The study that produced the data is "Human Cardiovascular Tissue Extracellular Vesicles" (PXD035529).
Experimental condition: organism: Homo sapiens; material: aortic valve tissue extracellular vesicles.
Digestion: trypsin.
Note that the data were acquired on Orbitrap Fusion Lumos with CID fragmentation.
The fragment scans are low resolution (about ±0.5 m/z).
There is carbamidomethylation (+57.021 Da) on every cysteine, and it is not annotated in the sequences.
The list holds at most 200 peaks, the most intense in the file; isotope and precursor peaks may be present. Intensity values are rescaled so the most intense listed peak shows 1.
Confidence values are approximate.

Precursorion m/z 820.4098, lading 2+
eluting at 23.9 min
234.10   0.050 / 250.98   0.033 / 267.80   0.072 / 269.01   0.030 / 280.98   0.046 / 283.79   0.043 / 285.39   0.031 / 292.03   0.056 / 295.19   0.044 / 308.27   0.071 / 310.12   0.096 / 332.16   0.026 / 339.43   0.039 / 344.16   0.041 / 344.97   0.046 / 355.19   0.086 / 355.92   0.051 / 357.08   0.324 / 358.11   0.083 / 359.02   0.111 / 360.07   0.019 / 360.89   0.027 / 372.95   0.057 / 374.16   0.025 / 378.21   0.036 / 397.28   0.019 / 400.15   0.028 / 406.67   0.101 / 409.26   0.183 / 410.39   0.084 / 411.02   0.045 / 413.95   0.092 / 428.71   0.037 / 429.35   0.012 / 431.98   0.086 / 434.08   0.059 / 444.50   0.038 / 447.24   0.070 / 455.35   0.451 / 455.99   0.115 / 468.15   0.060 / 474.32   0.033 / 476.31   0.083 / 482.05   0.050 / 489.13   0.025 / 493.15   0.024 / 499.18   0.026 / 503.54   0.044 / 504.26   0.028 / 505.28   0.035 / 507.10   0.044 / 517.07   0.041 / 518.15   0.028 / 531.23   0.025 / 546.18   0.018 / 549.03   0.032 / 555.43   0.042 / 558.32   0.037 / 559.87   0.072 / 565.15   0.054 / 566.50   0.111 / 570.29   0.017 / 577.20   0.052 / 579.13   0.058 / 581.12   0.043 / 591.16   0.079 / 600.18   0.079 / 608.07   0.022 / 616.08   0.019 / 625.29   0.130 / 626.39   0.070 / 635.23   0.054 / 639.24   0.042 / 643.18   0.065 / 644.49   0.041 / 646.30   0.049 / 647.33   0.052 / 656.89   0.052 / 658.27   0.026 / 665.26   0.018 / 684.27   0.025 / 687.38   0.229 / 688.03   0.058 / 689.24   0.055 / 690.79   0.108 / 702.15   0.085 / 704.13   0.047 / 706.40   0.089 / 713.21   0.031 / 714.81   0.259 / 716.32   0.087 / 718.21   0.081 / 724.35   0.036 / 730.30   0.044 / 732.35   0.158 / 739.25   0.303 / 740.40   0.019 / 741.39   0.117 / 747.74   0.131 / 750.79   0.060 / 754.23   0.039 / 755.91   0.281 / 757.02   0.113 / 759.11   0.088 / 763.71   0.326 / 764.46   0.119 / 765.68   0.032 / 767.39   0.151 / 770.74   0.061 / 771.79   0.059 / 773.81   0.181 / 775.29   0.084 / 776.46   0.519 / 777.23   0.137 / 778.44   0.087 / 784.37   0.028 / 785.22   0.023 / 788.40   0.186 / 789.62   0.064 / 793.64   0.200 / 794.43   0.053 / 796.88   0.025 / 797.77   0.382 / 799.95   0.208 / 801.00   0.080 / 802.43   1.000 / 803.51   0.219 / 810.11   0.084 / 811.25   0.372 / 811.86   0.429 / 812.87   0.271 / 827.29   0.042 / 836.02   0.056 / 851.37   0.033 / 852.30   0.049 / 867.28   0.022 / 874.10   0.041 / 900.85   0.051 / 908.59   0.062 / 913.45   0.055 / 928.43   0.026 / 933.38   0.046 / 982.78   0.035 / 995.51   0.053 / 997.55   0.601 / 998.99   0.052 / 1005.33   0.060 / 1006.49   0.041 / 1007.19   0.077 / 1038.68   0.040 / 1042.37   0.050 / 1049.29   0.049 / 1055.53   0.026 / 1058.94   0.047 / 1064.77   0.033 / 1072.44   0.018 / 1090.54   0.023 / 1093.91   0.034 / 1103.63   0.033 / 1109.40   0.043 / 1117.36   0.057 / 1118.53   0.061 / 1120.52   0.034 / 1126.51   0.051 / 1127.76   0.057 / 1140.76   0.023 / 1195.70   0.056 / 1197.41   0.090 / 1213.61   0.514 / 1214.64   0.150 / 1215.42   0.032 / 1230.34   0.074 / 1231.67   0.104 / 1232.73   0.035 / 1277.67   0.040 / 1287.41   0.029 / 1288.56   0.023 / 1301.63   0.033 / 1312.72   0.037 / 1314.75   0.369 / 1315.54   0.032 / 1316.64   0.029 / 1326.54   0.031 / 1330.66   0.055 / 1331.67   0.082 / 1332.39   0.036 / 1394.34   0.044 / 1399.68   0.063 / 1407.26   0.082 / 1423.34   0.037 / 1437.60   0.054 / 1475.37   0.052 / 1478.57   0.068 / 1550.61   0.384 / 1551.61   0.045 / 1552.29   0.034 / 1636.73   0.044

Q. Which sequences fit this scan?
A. NPNTSEPQHLLVM(diox)K - high, 90%

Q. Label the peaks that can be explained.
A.
mz,ion
310.12,y2
409.26,y3
997.55,y8
1213.61,y10
1314.75,y11
714.81,y12++
763.71,y13++
1118.53,b10
1231.67,b11
1330.66,b12
1195.70,y10-H2O
625.29,b6-H2O
851.37,b8-NH3
1312.72,b12-H2O
811.86,precursor-H2O++
1232.73,b11 13C

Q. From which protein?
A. Sodium/potassium-transporting ATPase subunit alpha-1 (ATP1A1, P05023, Homo sapiens), residues 495 to 508.

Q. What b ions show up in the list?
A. b10, b11 and b12.

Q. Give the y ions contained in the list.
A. y2, y3, y8, y10, y11, y12 and y13.